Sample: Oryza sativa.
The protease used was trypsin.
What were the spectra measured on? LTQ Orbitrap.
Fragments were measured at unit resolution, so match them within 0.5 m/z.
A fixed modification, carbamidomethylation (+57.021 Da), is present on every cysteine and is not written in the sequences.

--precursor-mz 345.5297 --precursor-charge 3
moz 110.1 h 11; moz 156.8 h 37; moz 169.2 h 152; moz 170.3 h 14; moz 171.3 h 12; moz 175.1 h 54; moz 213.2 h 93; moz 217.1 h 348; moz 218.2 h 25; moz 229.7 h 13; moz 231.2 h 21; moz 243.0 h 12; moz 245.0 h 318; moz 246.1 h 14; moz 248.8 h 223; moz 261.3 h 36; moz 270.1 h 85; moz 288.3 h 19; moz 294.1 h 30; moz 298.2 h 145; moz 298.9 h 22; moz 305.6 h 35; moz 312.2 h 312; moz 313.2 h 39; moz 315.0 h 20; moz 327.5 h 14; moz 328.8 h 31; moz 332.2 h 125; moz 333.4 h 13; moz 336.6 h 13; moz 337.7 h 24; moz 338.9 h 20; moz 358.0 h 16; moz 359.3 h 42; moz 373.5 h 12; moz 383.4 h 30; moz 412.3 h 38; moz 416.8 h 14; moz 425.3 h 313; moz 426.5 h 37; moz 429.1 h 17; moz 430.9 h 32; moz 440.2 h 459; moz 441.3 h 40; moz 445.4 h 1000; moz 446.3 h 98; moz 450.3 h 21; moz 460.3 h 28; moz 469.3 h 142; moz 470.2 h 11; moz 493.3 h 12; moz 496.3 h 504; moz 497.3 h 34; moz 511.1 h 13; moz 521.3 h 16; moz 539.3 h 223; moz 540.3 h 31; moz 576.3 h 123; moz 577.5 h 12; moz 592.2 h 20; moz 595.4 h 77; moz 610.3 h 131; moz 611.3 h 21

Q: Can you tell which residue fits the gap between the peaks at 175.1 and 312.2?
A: The two peaks differ by 137.1; this matches histidine (H), residue mass 137.1.

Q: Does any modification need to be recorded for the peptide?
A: None.

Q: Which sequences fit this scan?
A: PGDAVVALHR
Reliability: high, 90%
Close rivals: LPPTSINHR, very low, 5%
The evidence is split between these peptides.

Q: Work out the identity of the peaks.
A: 496.3 (y(4)); 440.2 (b(5)); 425.3 (y(3)); 312.2 (y(2)); 539.3 (b(6)); 248.8 (y(4)++); 298.2 (y(5)++); 469.3 (y(9)++); 610.3 (b(7)); 213.2 (y(3)++); 270.1 (b(3)); 595.4 (y(5)); 175.1 (y(1)); 441.3 (b(5) M+1); 305.6 (b(7)++); 497.3 (y(4) M+1); 430.9 (b(9)++); 540.3 (b(6) M+1); 383.4 (y(7)++); 611.3 (b(7) M+1)

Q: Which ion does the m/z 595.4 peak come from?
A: m/z 595.4 is y(5): the last 5 residues (VALHR), charge 1+.

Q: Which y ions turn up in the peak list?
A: y1, y2, y3, y4, y5, y7 and y9.